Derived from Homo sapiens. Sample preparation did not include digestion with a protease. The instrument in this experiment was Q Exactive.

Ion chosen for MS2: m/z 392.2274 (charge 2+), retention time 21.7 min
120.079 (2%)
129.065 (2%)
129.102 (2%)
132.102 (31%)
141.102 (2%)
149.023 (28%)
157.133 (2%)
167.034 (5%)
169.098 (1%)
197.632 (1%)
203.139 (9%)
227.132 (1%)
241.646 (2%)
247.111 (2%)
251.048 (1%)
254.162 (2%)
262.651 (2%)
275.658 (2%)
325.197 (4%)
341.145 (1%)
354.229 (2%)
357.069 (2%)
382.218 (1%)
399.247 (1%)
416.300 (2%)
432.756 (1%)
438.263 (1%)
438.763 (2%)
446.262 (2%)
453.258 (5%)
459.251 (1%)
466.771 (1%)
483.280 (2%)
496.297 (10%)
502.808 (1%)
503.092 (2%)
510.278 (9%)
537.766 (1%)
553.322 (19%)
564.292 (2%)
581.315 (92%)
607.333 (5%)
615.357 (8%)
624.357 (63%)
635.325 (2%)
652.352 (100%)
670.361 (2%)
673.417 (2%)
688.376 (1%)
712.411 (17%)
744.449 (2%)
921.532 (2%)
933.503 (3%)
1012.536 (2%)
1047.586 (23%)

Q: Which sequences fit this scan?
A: PARGAGAAL - 98%

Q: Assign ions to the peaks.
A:
  652.352 b8+
  581.315 b7+
  624.357 a8+
  132.102 y1+
  553.322 a7+
  203.139 y2+
  510.278 b6+
  615.357 y7+
  453.258 b5+
  325.197 b3+
  141.102 a2+
  564.292 b7-NH3+
  129.065 GA internal
  635.325 b8-NH3+
  227.132 b5++
  382.218 b4+
  459.251 y6+
  169.098 b2+

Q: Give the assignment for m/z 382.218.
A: The signal at m/z 382.218 corresponds to b4+, namely the first 4 residues (PARG), charge 1+.

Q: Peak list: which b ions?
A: b2, b3, b4, b5, b6, b7 and b8.